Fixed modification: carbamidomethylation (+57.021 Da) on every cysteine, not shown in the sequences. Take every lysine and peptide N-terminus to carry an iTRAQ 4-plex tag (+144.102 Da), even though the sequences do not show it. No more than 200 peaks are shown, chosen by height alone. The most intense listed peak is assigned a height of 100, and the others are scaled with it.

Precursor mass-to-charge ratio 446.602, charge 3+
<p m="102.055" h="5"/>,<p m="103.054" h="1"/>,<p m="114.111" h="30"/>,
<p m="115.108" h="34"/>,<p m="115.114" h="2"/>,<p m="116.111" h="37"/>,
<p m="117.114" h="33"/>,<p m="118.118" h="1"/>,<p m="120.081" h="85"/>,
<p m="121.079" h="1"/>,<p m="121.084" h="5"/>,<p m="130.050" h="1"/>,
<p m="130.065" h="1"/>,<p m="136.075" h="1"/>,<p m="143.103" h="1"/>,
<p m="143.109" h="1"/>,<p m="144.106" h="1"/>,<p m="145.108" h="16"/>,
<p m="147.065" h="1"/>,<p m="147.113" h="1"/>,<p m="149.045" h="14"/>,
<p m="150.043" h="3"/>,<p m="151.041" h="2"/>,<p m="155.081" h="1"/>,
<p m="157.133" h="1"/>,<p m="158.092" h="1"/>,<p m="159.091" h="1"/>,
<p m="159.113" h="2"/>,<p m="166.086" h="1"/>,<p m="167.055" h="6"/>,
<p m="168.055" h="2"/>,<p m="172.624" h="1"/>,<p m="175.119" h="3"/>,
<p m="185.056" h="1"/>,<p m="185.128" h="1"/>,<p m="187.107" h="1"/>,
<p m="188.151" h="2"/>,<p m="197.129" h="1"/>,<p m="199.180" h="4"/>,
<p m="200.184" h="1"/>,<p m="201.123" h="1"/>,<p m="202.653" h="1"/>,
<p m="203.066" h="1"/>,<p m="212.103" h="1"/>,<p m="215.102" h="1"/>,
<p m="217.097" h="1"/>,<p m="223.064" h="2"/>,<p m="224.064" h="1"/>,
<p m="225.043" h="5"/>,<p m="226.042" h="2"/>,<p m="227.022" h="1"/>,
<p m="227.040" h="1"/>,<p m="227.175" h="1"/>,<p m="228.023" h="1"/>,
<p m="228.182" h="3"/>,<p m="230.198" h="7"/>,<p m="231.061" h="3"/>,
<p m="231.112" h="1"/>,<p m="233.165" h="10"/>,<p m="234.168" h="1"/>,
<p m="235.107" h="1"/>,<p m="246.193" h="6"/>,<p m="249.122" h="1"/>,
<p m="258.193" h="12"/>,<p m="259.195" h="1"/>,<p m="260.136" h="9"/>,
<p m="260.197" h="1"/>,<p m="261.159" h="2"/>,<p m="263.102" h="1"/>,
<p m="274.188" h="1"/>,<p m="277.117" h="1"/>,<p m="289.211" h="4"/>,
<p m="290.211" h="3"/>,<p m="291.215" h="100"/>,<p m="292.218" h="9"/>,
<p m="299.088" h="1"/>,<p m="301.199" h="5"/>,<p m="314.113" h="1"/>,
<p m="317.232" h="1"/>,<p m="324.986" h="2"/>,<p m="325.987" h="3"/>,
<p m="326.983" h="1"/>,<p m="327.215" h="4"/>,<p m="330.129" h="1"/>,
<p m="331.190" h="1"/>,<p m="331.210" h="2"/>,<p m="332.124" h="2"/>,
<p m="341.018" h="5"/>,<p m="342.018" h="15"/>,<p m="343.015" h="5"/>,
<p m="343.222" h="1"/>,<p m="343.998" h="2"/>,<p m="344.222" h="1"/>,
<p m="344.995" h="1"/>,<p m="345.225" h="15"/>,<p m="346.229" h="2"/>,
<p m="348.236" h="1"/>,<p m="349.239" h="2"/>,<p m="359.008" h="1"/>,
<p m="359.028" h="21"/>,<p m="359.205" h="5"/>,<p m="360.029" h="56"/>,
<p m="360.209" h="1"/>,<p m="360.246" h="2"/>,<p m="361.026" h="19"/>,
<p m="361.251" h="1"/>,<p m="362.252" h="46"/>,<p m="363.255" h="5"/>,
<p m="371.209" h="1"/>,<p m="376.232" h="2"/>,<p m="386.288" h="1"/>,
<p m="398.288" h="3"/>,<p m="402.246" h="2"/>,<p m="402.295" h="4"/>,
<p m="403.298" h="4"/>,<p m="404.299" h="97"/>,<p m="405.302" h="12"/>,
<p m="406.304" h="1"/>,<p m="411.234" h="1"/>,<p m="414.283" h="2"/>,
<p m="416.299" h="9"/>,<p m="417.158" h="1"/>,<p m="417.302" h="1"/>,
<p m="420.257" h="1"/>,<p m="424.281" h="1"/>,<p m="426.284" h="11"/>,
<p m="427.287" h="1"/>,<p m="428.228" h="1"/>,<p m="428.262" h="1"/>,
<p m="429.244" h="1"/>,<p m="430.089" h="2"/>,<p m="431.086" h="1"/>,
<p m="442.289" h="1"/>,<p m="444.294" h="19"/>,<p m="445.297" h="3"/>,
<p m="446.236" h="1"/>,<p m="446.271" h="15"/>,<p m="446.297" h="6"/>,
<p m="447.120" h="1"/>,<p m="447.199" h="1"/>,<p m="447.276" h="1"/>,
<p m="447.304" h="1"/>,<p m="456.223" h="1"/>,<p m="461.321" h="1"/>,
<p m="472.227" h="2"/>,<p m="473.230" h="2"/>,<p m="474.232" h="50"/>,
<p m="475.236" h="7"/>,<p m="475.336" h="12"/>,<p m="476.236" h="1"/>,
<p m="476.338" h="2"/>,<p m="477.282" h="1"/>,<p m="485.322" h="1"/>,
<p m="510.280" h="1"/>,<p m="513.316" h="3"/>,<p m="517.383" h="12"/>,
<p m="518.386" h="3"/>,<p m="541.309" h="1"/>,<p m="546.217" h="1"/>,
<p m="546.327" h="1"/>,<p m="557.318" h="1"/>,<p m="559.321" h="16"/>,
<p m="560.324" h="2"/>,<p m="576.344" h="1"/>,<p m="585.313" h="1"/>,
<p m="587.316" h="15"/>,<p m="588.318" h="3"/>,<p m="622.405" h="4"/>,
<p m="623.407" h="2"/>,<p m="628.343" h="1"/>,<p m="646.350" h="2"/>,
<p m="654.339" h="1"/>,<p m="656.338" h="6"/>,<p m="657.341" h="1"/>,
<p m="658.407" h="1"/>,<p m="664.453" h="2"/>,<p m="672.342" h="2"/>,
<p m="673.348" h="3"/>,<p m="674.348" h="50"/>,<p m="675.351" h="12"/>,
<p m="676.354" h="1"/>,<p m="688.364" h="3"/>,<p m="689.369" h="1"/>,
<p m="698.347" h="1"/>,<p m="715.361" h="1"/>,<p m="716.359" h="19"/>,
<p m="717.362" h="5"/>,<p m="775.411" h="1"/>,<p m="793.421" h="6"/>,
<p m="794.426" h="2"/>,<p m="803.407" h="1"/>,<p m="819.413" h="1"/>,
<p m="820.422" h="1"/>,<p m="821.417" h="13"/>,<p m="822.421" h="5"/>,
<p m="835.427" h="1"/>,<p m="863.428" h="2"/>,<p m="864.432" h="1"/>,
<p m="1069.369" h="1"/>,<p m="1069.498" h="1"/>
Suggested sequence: ISVN[Deamidated]DFIIK (high, 99%)
Molecular formula: C57[13C]6H104N12[15N]2O17
Theoretical neutral mass: 1336.7846 Da
Share of listed intensity explained: 59%
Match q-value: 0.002
Protein match: Dihydrolipoyllysine-residue acetyltransferase component of pyruvate dehydrogenase complex, mitochondrial (Dlat, Q8BMF4)
Measured neutral mass: 1336.784 Da
Assigned peaks: 291.215 y1, 404.299 y2, 120.081 immonium F, 674.348 b5, 116.111 reporter ion, 115.108 reporter ion, 117.114 reporter ion, 114.111 reporter ion, 444.294 b3, 145.108 whole tag, 559.321 b4, 345.225 b2, 821.417 b6, 675.351 b5 isotope, 258.193 b1, 405.302 y2 isotope, 517.383 y3, 426.284 b3-H2O, 233.165 FI-CO internal, 292.218 y1 isotope, 416.299 a3, 230.198 a1, 793.421 a6, 656.338 b5-H2O, 121.084 immonium F isotope, 822.421 b6 isotope, 327.215 b2-H2O, 199.180 II-CO internal, 518.386 y3 isotope, 231.061 N[Deamidated]D internal, 445.297 b3 isotope, 794.426 a6 isotope, 646.350 a5, 261.159 FI internal, 115.114 reporter ion, 560.324 b4 isotope, 664.453 y4, 159.113 SV-CO internal, 346.229 b2 isotope, 274.188 y1-NH3, 676.354 b5 2nd isotope, 417.302 a3 isotope, 235.107 DF-CO internal, 259.195 b1 isotope, 427.287 b3-H2O isotope, 386.288 y2-H2O, 118.118 reporter ion isotope, 234.168 FI-CO internal isotope, 187.107 SV internal, 406.304 y2 2nd isotope, 202.653 y2++, 541.309 b4-H2O, 657.341 b5-H2O isotope, 803.407 b6-H2O, 263.102 DF internal, 203.066 N[Deamidated]D-CO internal, 200.184 II-CO internal isotope, 215.102 VN[Deamidated] internal, 330.129 VN[Deamidated]D internal, 317.232 a2, 227.175 II internal

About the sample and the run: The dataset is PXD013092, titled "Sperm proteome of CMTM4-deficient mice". The sample was prepared from Mus musculus. Recorded for this sample: material: sperm; itraq mix: Cmtm4 knockout and wild type. Enzymatic digestion was performed using trypsin. Measured on Q Exactive.